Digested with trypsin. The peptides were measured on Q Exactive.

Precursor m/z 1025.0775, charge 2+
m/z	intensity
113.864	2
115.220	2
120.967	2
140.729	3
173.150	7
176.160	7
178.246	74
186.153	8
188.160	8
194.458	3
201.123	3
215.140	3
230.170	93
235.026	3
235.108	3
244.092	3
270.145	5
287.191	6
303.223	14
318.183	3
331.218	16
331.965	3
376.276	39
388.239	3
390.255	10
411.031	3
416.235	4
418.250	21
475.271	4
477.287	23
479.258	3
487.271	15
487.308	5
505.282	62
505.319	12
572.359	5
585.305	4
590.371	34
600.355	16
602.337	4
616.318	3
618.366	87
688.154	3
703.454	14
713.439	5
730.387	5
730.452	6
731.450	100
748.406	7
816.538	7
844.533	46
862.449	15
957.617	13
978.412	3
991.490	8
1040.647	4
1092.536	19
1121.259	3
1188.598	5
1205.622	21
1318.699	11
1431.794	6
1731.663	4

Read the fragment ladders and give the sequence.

The 2+ precursor ion, m/z 1025.0775, has neutral mass 2048.140 Da.

Series: y; read from: C-terminus; start: water plus a proton (19.018):
y1 376.276: +357.258 = K(+229.16)
y2 505.319: +129.043 = E
y4 748.406: +243.087 = a gap consistent with D + Q, or E + N, or G + W
y5 862.449: +114.043 = N
y6 991.490: +129.041 = E
y7 1092.536: +101.046 = T
y8 1205.622: +113.086 = L/I
y9 1318.699: +113.077 = L/I
y10 1431.794: +113.095 = L/I
What remains between the final y ion and the whole peptide (MH+)? 617.35 = a gap, left open

b series, N-terminal end first, starting from the mass of a proton (1.007):
b1 331.218: +330.211 = T with the terminal +229.16
b2 418.250: +87.032 = S
b3 505.282: +87.032 = S
b4 618.366: +113.084 = L/I
b5 731.450: +113.084 = L/I
b6 844.533: +113.083 = L/I
b7 957.617: +113.084 = L/I

From these steps alone: [TMT6plex]-TSSLLLLTEN[243.087 Da]EK[TMT6plex]. L = Leu or Ile.

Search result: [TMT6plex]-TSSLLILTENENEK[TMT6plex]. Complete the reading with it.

EN weighs 243.086, for the gap of 243.087.
Peptide mass: 2048.141 Da (calculated).

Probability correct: 99%
Fragment ions: 201.123 is SL internal; 215.140 is LT internal; 230.170 is cleaved tag; 244.092 is EN internal; 303.223 is a1; 331.218 is b1; 376.276 is y1; 390.255 is a2; 418.250 is b2; 477.287 is a3; 487.271 is b3-H2O; 487.308 is y2-H2O; 505.282 is b3; 505.319 is y2; 590.371 is a4; 600.355 is b4-H2O; 602.337 is y3-NH3; 618.366 is b4; 703.454 is a5; 713.439 is b5-H2O; 730.387 is y4-H2O; 731.450 is b5; 748.406 is y4; 816.538 is a6; 844.533 is b6; 862.449 is y5; 957.617 is b7; 991.490 is y6; 1040.647 is b8-H2O; 1092.536 is y7; 1188.598 is y8-NH3; 1205.622 is y8; 1318.699 is y9; 1431.794 is y10